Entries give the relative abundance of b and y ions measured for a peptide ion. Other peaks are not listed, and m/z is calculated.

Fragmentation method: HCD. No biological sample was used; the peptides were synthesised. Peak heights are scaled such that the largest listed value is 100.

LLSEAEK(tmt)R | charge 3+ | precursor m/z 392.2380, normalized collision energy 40
175.12	100	y1
227.18	9	b2
266.69	72	y2 2+
331.21	2	y3 2+
366.73	30	y4 2+
431.25	8	y5 2+
474.77	58	y6 2+
531.31	21	y7 2+
532.38	2	y2
661.42	1	y3
732.46	3	y4
861.50	2	y5
948.53	3	y6

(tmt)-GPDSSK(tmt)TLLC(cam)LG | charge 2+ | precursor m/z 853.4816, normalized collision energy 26
287.19	7	b1
349.15	5	y3
499.27	55	b3
515.80	6	b6 2+
566.32	9	b7 2+
586.30	2	b4
622.87	37	b8 2+
679.41	73	b9 2+
710.39	3	y11 2+
759.42	97	b10 2+
815.97	100	b11 2+
1030.59	4	b6
1033.63	4	y7
1120.66	4	y8
1207.69	56	y9
1244.73	5	b8
1357.81	9	b9
1419.77	8	y11

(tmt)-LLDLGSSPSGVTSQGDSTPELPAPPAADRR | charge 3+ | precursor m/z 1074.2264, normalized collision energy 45
175.12	52	y1
331.22	28	y2
343.19	8	y6 2+
343.25	43	b1
391.72	13	y7 2+
427.24	2	y8 2+
456.34	19	b2
475.76	5	y9 2+
517.28	1	y4
532.30	5	y10 2+
571.37	100	b3
645.35	4	y12 2+
684.45	22	b4
685.37	3	y6
739.39	3	y14 2+
741.47	31	b5
782.43	4	y7
828.50	27	b6
853.46	1	y8
915.53	32	b7
950.52	6	y9
1063.60	2	y10
1099.62	7	b9
1156.64	14	b10
1255.71	7	b11
1356.76	1	b12

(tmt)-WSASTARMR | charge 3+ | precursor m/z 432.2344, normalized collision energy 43
175.12	100	y1
267.15	6	y4 2+
306.16	26	y2
317.68	5	y5 2+
361.19	3	y6 2+
396.71	6	y7 2+
416.25	37	b1
440.23	17	y8 2+
462.26	3	y3
495.27	3	b7 2+
503.28	75	b2
574.32	36	b3
634.35	6	y5
661.35	18	b4
721.38	6	y6
792.41	4	y7
879.45	12	y8

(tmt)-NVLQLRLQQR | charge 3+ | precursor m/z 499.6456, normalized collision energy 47
175.12	54	y1
303.18	10	y2
344.21	100	b1
350.71	1	y5 2+
407.26	2	y6 2+
431.24	11	y3
443.28	79	b2
471.29	1	y7 2+
477.31	9	b6 2+
527.83	2	y8 2+
544.32	18	y4
556.37	25	b3
577.36	2	y9 2+
597.88	2	b8 2+
661.91	1	b9 2+
684.42	12	b4

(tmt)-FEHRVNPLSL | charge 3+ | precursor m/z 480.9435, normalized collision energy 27
132.10	16	y1
219.13	28	y2
400.22	2	b4 2+
429.27	1	y4
449.76	1	b5 2+
506.28	7	b2
506.78	100	b6 2+
555.31	10	b7 2+
611.85	66	b8 2+
655.36	37	b9 2+

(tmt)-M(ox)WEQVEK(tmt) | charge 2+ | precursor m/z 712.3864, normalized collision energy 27
376.28	100	y1
377.21	80	b1
505.32	57	y2
563.28	15	b2
604.39	25	y3
692.33	40	b3
732.45	64	y4
820.39	15	b4
861.49	29	y5
919.45	13	b5
1047.57	42	y6

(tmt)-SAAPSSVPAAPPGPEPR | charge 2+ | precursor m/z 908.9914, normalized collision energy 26
175.12	1	y1
272.17	39	y2
317.20	13	b1
388.24	27	b2
459.28	100	b3
498.27	2	y4
556.33	2	b4
643.36	5	b5
652.34	3	y6
679.86	2	y14 2+
730.39	11	b6
749.39	35	y7
820.43	4	y8
829.46	44	b7
891.47	2	y9
988.52	43	y10
997.55	5	b9
1068.59	27	b10
1087.59	4	y11
1174.62	3	y12
1358.71	41	y14
1429.74	7	y15
1545.81	6	b15

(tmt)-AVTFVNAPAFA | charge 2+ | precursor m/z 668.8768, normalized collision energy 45
237.12	22	y2
301.21	38	b1
400.28	39	b2
405.21	4	y4
501.32	67	b3
648.39	100	b4
747.46	39	b5
861.50	29	b6
932.54	7	b7

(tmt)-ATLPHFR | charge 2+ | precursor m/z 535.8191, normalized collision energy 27
175.12	100	y1
301.21	29	b1
322.19	9	y2
375.23	51	b5 2+
402.26	17	b2
448.76	18	b6 2+
515.34	62	b3
556.30	34	y4
612.39	8	b4
669.38	13	y5
749.45	28	b5
770.43	31	y6
896.52	35	b6

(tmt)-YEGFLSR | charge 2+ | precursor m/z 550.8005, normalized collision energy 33
175.12	100	y1
262.15	10	y2
375.24	6	y3
393.23	24	b1
522.28	37	b2
579.32	64	y5
708.37	22	y6
726.37	74	b4
839.45	42	b5
926.48	23	b6

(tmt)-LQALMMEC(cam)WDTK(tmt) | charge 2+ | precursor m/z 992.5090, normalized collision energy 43
343.25	73	b1
376.28	38	y1
471.31	100	b2
477.32	77	y2
542.35	79	b3
592.35	14	y3
655.43	55	b4
778.43	10	y4
786.47	32	b5
917.52	12	b6
938.46	9	y5
1046.56	8	b7
1067.50	4	y6
1198.54	4	y7
1206.59	2	b8
1329.58	2	y8
1442.67	2	y9

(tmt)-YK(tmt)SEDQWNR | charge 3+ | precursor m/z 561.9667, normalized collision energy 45
175.12	88	y1
289.16	11	y2
375.75	7	b2 2+
393.23	19	b1
419.27	5	b3 2+
475.24	10	y3
483.79	14	b4 2+
541.30	100	b5 2+
603.30	70	y4
605.33	19	b6 2+
646.33	3	y8 2+
718.33	10	y5
755.39	6	b8 2+
847.37	4	y6
934.40	13	y7
1081.59	6	b5

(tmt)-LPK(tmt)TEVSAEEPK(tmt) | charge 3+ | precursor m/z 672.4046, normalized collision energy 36
237.17	4	y2 2+
343.25	51	b1
376.28	11	y1
399.29	5	b3 2+
449.81	5	b4 2+
473.33	86	y2
514.33	46	b5 2+
563.87	23	b6 2+
602.37	14	y3
607.38	23	b7 2+
642.90	13	b8 2+
707.42	29	b9 2+
731.41	12	y4
771.94	40	b10 2+
788.45	3	y10 2+
797.56	2	b3
802.45	12	y5
820.47	2	b11 2+
836.98	100	y11 2+
889.48	28	y6
988.55	12	y7
1027.66	4	b5
1117.59	4	y8
1126.72	3	b6
1213.76	2	b7
1218.64	6	y9
1284.79	2	b8
1413.84	5	b9
1542.88	8	b10